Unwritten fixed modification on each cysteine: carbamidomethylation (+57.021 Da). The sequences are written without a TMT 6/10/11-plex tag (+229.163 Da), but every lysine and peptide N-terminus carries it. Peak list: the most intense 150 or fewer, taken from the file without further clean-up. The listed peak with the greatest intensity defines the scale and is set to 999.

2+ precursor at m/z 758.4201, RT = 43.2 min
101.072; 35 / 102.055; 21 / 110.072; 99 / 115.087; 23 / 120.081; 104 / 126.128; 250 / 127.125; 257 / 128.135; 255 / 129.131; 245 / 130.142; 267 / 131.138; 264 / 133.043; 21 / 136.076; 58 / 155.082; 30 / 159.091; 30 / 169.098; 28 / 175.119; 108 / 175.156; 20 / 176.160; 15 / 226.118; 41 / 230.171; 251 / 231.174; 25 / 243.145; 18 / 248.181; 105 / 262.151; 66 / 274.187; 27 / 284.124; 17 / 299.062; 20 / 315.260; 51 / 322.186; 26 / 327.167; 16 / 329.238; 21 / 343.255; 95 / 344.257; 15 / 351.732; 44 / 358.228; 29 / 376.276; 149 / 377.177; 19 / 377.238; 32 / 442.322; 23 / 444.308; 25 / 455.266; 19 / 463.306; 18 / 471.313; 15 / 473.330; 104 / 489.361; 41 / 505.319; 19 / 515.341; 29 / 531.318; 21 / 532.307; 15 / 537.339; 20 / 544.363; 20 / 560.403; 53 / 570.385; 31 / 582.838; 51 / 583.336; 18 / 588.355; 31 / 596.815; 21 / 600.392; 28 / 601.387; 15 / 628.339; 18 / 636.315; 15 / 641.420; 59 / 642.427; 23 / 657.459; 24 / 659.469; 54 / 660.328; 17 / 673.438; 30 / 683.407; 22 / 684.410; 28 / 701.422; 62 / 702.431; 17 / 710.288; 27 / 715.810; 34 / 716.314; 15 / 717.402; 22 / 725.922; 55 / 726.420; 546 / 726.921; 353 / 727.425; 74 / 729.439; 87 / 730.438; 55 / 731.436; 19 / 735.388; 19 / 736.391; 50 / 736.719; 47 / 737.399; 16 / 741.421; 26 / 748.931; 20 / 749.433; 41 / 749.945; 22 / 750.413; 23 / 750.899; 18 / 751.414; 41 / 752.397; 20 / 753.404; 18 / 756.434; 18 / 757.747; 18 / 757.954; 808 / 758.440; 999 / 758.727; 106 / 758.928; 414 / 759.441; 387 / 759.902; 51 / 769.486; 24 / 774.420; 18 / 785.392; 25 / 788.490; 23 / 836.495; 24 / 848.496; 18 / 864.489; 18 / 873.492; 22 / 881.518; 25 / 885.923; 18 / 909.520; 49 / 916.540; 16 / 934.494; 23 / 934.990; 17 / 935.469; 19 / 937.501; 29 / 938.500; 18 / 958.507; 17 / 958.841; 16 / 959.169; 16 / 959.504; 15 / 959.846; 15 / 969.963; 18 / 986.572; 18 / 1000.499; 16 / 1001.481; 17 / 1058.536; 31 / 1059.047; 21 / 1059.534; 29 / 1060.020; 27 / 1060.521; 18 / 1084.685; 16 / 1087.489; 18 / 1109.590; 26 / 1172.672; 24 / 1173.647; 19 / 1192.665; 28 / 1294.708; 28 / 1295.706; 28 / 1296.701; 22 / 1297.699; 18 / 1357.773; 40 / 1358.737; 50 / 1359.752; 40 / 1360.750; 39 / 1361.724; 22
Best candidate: LTAWYM(ox)EK (90%)
PTMs: oxidation on M6
Elemental formula: C65[13C]8H112N12[15N]2O18S
Share of listed intensity explained: 36%
Cleavages seen: 7 of 7
Protein: Ecm29 proteasome adaptor and scaffold (Ecpas, A0A8I6A123)
Organism: Rattus norvegicus
Neutral mass: 1514.826 Da
Order taken from the database: none
Assigned peaks: y1 (376.276); y2 (505.319); b1 (343.255); b2 (444.308); b3 (515.341); b4 (701.422); b5 (864.489); y3-64 (588.355); y5-64 (937.501); y7-64 (1109.590); b4-18 (683.407); a1 (315.260); a5 (836.495); parent-64^2 (726.420); imm E (102.055); imm Y (136.076); imm W (159.091); intact tag (230.171); reporter (126.128); reporter (127.125); reporter (128.135); reporter (129.131); reporter (130.142); reporter (131.138); intact tag 13C (231.174); b1 13C (344.257); b4 13C (702.431); parent-64^2 13C (726.921); parent-64^2 13C2 (727.425); y5-64 13C (938.500)

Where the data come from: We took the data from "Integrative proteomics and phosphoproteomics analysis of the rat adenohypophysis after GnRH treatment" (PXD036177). Taxon: Rattus norvegicus. Sample details: material: adenohypophysis; multiplexed conditions: negative control and GnRH (gonadorelin) treated. Digest: trypsin. Spectra were acquired by HCD fragmentation; the instrument was Q Exactive HF.